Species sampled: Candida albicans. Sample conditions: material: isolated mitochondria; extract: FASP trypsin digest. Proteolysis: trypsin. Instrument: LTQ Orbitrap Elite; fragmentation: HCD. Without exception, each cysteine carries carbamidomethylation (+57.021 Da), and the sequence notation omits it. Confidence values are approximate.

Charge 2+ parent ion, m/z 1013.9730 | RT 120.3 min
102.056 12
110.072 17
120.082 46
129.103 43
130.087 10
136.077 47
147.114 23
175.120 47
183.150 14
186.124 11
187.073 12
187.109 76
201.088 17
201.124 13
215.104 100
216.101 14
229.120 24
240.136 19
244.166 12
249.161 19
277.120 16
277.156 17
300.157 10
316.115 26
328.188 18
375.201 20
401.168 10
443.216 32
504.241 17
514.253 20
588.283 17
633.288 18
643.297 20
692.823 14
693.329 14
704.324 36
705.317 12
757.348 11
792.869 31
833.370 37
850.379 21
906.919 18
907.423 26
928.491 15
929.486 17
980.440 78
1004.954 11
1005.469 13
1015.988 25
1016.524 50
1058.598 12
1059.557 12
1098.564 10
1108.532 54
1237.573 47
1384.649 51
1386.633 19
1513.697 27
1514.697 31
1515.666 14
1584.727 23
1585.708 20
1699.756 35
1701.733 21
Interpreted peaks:
mz,ion
215.104,b2
980.440,y8
187.109,a2
1108.532,y9
1384.649,y11
1237.573,y10
175.120,y1
120.082,Imm-F
833.370,y7
704.324,y6
1699.756,y14
443.216,b4
1514.697,y12 M+1
792.869,y13^2+
1513.697,y12
316.115,int. DAE
907.423,y15^2+ M+1
229.120,int. ID
1584.727,y13
850.379,y14^2+
643.297,b6
375.201,y3
514.253,b5
328.188,b3
633.288,y5
906.919,y15^2+
504.241,y4
201.088,int. AE
277.120,int. EF
693.329,y11^2+ M+1
692.823,y11^2+
201.124,int. ID-28
1005.469,precursor-17^2+
187.073,int. DA
102.056,Imm-E
757.348,y12^2+
401.168,int. AEEA
300.157,int. IDA
Sequences that fit:
1. DVIDAEFEKFEAEEAER 0.99
Modifications: none | Formula: C88H131N21O34 | Mass error: +7.3 ppm | Share of listed intensity explained: 69% | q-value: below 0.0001 | Residues whose order the peaks leave open: D1-V2, A15-E16